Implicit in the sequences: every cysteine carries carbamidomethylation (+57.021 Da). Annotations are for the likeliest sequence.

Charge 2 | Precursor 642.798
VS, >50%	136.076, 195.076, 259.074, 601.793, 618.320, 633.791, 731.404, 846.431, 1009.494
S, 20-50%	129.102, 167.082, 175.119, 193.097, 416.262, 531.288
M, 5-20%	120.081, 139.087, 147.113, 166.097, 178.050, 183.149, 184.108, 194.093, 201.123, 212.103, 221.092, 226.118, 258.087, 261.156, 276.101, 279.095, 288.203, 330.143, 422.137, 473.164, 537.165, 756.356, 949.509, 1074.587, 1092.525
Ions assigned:
y1 +R	175.119
y2 +I	288.203
y3 +Q	416.262
y4 +D	531.288
y5 +S	618.320
y6 +L	731.404
y7 +D	846.431
y8 +Y	1009.494
b2 +QM(ox)	276.101
y9-CH4SO	1092.525
b2-CH4SO	212.103
b2-H2O	258.087
b2-NH3	259.074
b3-NH3	422.137
b4-NH3	537.165
precursor-H2O²⁺	633.791
LS internal	201.123
YD internal	279.095
Imm-Y	136.076
Match: QM(ox)YDLSDQIR, secure
Modifications: oxidation on M2 | Elemental formula: C53H85N15O20S | Bonds covered: 8 of 9 | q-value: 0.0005

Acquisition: Recorded for this sample: organism: Metallosphaera javensis and Candidatus Micrarchaeota ARM-1; material: whole cells; treatment: co-culture with symbiont ARM-1. The protein sample was treated with trypsin for digestion. Acquired on Orbitrap Exploris 480 with HCD.